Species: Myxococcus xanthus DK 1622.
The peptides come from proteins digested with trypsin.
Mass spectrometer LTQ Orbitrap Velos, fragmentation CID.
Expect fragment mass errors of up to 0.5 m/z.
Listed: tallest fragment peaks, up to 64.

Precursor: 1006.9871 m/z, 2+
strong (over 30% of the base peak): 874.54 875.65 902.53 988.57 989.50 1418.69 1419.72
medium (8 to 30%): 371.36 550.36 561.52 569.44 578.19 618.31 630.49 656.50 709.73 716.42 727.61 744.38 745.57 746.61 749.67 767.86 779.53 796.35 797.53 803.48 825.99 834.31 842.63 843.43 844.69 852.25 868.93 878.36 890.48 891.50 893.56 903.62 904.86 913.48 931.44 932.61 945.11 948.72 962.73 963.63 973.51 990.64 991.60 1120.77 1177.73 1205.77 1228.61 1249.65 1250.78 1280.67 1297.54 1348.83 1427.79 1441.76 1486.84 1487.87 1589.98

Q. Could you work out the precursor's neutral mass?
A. Computed: 2011.960 Da. Method: (m/z − 1.00728) × 2.

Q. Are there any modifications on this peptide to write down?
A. No.

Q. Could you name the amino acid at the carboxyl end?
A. The residue is arginine (R).

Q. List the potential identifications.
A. YFLGNPGSGFAGEFPTPVR
Certainty: 90%

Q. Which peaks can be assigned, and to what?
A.
y14: 1418.69
y14 M+1: 1419.72
y8: 902.53
y6: 716.42
y5: 569.44
y9: 973.51
y8 M+1: 903.62
y11: 1177.73
y10: 1120.77
y17^2: 852.25
b13-NH3: 1280.67
b9: 893.56
y16: 1589.98
y3: 371.36
b13: 1297.54
b5-NH3: 578.19